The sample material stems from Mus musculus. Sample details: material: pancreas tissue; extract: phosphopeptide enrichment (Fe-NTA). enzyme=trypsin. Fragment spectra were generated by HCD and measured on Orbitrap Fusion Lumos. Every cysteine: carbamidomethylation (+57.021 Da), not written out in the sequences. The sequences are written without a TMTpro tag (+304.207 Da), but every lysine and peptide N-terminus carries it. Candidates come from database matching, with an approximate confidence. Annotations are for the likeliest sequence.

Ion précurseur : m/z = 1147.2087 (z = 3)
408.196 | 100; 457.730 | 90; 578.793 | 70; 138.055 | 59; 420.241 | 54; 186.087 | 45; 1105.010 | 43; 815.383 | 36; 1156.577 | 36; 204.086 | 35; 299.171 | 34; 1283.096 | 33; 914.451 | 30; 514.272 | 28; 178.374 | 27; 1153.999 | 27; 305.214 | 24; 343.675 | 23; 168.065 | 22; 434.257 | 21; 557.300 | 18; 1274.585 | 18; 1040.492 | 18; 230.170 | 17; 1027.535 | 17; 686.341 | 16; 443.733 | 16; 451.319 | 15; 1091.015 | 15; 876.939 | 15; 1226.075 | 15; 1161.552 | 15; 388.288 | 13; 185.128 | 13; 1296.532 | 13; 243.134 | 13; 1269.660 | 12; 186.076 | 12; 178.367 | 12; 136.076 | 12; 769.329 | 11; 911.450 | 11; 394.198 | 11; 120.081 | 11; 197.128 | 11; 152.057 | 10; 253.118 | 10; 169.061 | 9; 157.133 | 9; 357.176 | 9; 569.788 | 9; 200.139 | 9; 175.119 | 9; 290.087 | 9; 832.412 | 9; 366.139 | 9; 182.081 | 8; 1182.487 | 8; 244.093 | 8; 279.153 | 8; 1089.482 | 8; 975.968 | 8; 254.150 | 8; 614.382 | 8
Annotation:
182.08,y1
253.12,y2
420.24,b1
557.30,b2
279.15,b2^2
686.34,b3
343.68,b3^2
815.38,b4
408.20,b4^2
914.45,b5
457.73,b5^2
1027.54,b6
514.27,b6^2
1156.58,b7
578.79,b7^2
1269.66,b8
876.94,b12^2
1089.48,b15^2
1154.00,b16^2
569.79,b7-H2O^2
911.45,b13-H3PO4^2
975.97,b14-H3PO4^2
1040.49,b15-H3PO4^2
1105.01,b16-H3PO4^2
1161.55,b17-H3PO4^2
1226.08,b18-H3PO4^2
1283.10,b19-H3PO4^2
157.13,IA-CO internal
185.13,IA internal
186.09,GQ internal
243.13,LE internal
244.09,EN internal
299.17,IGQ internal
357.18,LEN internal
136.08,imm(Y)
305.21,cleaved tag
Interpretation: DHEEVLEIPDRDS(+79.97)EEELENIIGQIAY
Probability correct: 99%
Modified residues: phosphorylation on S13
Formula: C139[13C]7H229N34[15N]2O57P
Theoretical neutral mass: 3438.6040 Da
Error: +0.1 ppm
Intensity explained: 68%
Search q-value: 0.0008
Source protein: Band 3 anion transport protein (Slc4a1, P04919)
Residues: 6-31
Protein's organism: Mus musculus
Residues whose order the peaks leave open: P9-D12, S13-E15, L17-I24